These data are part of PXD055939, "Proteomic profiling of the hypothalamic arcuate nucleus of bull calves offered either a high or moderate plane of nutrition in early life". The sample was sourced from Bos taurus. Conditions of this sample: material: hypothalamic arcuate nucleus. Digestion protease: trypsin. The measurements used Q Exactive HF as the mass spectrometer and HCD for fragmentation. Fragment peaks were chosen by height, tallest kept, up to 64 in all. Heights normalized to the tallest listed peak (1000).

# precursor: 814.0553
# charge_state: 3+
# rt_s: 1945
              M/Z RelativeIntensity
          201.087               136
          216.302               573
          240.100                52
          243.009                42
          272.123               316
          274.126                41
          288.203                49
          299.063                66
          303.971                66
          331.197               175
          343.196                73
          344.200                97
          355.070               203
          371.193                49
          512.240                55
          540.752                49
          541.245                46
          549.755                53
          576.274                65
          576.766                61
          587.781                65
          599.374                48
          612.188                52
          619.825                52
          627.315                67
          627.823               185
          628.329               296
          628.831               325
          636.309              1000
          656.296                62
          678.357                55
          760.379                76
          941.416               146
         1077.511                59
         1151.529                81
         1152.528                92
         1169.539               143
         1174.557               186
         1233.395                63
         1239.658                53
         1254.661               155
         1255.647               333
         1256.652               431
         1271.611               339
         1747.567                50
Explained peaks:
y3 +PSK	331.197
y8	760.379
y11 +TTN[+0.9840]	1077.511
y12 +P	1174.557
y12(2+)	587.781
y13 +P	1271.611
y13(2+)	636.309
b10(2+)	549.755
b11 +A	1169.539
b2-NH3	240.100
b10-H2O(2+)	540.752
b10-NH3(2+)	541.245
b11-H2O	1151.529
b11-H2O(2+)	576.274
b11-NH3(2+)	576.766
b11-H2O isotope	1152.528
Call: QQEKPEGAETAPPTTN[+0.9840]GSIGDPSK
Confidence: 0.85
Next best: none
Elemental formula: C101H162N28O42 | Intensity explained: 38% | Cleavages seen: 6 of 23 | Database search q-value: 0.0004 | Source protein: LIM and cysteine-rich domains protein 1 (LMCD1, Q17QE2) | Observed mass: 2439.144 Da | Order not fixed by the main ion series: Q1-T10, T14-N16, G17-D21, P22-K24